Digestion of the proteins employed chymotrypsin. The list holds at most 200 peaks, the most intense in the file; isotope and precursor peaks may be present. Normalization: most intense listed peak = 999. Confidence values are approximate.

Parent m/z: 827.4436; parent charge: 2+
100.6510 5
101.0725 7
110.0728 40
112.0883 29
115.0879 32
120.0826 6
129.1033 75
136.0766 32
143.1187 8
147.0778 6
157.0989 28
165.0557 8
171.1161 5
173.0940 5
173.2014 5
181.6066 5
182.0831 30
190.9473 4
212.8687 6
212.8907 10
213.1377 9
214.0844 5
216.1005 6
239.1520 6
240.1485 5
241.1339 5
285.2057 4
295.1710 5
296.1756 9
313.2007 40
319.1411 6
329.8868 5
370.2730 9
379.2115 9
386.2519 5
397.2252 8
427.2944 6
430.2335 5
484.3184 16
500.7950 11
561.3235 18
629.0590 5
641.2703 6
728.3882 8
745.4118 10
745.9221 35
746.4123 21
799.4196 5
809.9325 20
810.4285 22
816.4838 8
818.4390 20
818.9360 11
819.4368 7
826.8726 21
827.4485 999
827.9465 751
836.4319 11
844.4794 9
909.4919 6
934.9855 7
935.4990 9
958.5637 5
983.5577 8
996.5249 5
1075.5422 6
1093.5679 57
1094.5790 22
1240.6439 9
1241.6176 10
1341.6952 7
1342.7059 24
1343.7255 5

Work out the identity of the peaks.
182.0831 y1+ +Y
295.1710 y2+ +L
810.4285 y7+
909.4919 y8+ +V
996.5249 y9+ +S
1093.5679 y10+ +P
1240.6439 y11+ +F
1341.6952 y12+ +T
157.0989 b2+ +GV
313.2007 b3+ +R
561.3235 b5+ +TF
745.4118 b7+ +PS
844.4794 b8+ +V
500.7950 b9++ +R
296.1756 b3-NH3+
397.2252 b4-NH3+
983.5577 b9-NH3+
1342.7059 b13-NH3+
728.3882 b14-NH3++
129.1033 a2+
285.2057 a3+
816.4838 a8+
818.4390 p-H2O++
827.4485 p++
143.1187 internal-GL-CO
171.1161 internal-GL
216.1005 internal-QS
101.0725 imm Q
112.0883 imm R-NH3
120.0826 imm F
136.0766 imm Y
818.9360 p-H2O++ 13C
819.4368 p-H2O++ 13C2
827.9465 p++ 13C
1094.5790 y10+ 13C

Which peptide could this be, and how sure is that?
GVRTFPSVRQSSGLY (confidence 99%)

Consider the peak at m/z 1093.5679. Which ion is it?
At m/z 1093.5679: y10+, corresponding to the last 10 residues (PSVRQSSGLY), charge 1+.

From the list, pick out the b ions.
b2, b3, b5, b7, b8 and b9.